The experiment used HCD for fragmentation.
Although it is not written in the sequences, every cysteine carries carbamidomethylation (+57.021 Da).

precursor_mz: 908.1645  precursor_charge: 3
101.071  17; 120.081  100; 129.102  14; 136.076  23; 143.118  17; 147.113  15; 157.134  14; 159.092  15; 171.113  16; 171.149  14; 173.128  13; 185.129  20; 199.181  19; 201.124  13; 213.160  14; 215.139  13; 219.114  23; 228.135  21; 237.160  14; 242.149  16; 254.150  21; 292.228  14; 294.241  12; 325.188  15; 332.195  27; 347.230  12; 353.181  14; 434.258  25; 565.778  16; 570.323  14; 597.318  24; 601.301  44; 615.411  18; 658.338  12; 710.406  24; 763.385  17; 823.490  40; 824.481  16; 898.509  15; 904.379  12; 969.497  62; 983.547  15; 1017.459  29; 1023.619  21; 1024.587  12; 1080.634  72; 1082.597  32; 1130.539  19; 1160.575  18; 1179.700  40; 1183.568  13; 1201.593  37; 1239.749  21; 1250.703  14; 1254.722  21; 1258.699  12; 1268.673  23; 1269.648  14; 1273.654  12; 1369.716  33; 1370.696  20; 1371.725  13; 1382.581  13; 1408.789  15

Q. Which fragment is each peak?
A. y1 at 147.113, y3 at 347.230, y4 at 434.258, y5 at 597.318, y6 at 710.406, y7 at 823.490, y9 at 1023.619, y10 at 1080.634, y11 at 1179.700, y14 at 1408.789, b2 at 171.113, b3 at 228.135, b9 at 904.379, b10 at 1017.459, b11 at 1130.539, b12 at 1201.593, y1-H2O at 129.102, b12-H2O at 1183.568, a2 at 143.118, int(ALG) at 242.149, immonium Q at 101.071, immonium Y at 136.076

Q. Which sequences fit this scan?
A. AVGMSNQTDLLALGTAVGSILLYSTVK (99%)

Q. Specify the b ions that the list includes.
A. b2, b3, b9, b10, b11 and b12.

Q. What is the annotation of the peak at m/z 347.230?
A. It is y3 at m/z 347.230: the last 3 residues (TVK), charge 1+.

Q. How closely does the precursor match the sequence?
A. Calculation gives m/z 908.1614, hence an error of +3.5 ppm.